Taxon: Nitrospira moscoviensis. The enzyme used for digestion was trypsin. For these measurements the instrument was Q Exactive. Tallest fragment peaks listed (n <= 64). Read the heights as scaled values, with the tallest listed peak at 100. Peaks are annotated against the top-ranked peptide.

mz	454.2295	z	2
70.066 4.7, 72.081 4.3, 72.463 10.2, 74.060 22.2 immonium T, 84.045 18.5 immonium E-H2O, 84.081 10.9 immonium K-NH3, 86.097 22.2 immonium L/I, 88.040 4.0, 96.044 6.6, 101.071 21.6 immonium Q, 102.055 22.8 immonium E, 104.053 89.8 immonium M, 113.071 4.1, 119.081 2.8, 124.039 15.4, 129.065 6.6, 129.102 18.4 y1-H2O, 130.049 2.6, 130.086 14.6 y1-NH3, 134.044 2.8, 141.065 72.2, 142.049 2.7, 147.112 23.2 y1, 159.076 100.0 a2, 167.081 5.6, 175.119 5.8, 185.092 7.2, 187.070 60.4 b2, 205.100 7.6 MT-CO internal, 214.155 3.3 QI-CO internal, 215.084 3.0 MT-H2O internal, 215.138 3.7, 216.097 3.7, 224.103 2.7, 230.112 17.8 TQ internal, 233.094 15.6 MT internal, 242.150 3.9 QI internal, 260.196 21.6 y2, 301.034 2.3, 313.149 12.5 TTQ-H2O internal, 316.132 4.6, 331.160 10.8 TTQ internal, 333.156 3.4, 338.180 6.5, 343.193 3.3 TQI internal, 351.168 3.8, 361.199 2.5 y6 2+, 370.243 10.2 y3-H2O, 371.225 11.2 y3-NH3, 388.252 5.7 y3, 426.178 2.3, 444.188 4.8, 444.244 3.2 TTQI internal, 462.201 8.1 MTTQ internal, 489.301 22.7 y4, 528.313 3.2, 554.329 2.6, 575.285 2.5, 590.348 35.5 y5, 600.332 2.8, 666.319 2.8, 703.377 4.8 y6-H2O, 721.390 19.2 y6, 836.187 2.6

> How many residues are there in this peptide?
8 residues.

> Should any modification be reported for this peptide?
No reportable modification.

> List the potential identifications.
GEMTTQIK 99%

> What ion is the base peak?
m/z: 159.076 | Ion: a2 | Description: the first 2 residues (GE), charge 1+, minus CO

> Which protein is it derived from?
NADH-quinone oxidoreductase (nuoG, A0A0K2G7Z6), residues 832 to 839.

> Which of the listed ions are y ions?
y1, y2, y3, y4, y5 and y6.

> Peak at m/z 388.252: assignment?
At m/z 388.252 the ion is y3, which denotes the last 3 residues (QIK), charge 1+.